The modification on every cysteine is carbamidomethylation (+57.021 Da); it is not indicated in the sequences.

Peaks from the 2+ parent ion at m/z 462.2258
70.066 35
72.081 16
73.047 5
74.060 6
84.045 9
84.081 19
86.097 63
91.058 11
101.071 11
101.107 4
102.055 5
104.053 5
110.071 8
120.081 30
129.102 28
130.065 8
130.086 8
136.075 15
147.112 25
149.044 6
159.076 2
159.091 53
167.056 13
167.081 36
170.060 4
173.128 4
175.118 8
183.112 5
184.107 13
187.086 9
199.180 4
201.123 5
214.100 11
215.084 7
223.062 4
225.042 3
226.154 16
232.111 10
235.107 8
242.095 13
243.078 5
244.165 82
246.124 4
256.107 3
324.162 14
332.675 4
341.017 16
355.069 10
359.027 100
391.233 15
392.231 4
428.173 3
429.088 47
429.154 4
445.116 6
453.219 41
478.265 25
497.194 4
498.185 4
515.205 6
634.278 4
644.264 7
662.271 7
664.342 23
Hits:
* QMWSFPK, probability 0.99
Modifications: none
Source protein: Uncharacterized protein (A0A7M7TCF4)
Organism: Nasonia vitripennis
Observed mass: 922.437 Da
Order taken from the database: Q1-M2
Peaks accounted for:
70.066 imm P
84.045 imm Q-NH3
84.081 imm K-NH3
101.071 a1
101.107 imm K
104.053 imm M
120.081 imm F
129.102 y1-H2O
130.086 y1-NH3
147.112 y1
159.091 imm W
226.154 y2-H2O
232.111 a2
235.107 int SF
242.095 b2-H2O
243.078 b2-NH3
244.165 y2
324.162 y5-NH3^2+
332.675 y5^2+
391.233 y3
428.173 b3-H2O
429.154 b3-NH3
453.219 prec-H2O^2+
478.265 y4
515.205 b4-H2O
662.271 b5-H2O
664.342 y5

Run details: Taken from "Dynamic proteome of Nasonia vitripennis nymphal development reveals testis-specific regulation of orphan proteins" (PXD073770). Species: Nasonia vitripennis. Protease: trypsin. The measurements were made on Q Exactive HF.